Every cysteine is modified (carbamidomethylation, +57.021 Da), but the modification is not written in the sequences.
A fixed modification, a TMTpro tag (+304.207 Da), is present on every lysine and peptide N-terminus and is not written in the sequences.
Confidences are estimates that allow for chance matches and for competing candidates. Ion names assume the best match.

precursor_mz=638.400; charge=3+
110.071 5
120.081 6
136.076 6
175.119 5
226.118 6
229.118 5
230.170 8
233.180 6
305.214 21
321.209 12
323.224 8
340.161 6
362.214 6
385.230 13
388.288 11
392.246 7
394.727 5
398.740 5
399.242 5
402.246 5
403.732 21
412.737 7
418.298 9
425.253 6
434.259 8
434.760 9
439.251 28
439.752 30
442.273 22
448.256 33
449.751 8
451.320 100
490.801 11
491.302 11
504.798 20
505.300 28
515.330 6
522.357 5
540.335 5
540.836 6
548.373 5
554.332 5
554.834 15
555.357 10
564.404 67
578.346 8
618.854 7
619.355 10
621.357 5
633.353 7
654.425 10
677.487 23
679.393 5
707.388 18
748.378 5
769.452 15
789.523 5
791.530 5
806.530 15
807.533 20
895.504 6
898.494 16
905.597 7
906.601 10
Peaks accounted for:
H immonium: 110.071
y1: 175.119
tag ion: 305.214
b1: 418.298
b7^2: 554.332
b7^2+i: 554.834
b2: 555.357
First choice: IHPTRTPKTPR isolated at M+1 (favoured); else VSIQFERALLK isolated at M+1 (outside chance)
The fragments do not clearly separate these candidates.
Neutral mass: 1912.178 Da (M+1 peak)

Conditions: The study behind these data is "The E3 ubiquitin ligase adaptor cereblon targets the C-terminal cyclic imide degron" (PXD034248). Species sampled: Homo sapiens. Enzyme used for proteolysis: trypsin. Dissociation method: HCD.